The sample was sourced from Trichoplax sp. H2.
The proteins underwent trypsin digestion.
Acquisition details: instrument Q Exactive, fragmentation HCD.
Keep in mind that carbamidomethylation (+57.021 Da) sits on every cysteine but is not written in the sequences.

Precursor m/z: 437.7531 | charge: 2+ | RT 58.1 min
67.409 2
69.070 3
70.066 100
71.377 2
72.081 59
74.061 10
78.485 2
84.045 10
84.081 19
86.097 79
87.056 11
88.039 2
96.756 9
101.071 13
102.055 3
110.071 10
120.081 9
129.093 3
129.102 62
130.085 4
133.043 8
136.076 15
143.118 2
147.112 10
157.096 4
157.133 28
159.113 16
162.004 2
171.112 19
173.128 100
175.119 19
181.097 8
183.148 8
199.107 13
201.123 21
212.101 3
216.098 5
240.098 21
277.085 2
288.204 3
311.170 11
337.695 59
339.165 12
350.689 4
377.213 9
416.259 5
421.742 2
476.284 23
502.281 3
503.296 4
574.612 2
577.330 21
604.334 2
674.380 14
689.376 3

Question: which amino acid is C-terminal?
R (arginine).

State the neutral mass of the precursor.
873.492 Da; that is (m/z − 1.00728) times 2.

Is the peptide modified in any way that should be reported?
Negative.

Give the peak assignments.
175.12: y1
377.21: y3
476.28: y4
577.33: y5
674.38: y6
337.70: y6^2+
201.12: b2
74.06: a1
173.13: a2
171.11: int PT-CO
181.10: int PT-H2O
199.11: int PT
70.07: immonium P
72.08: immonium V

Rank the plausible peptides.
TVPTVTTR
Posterior probability: 98%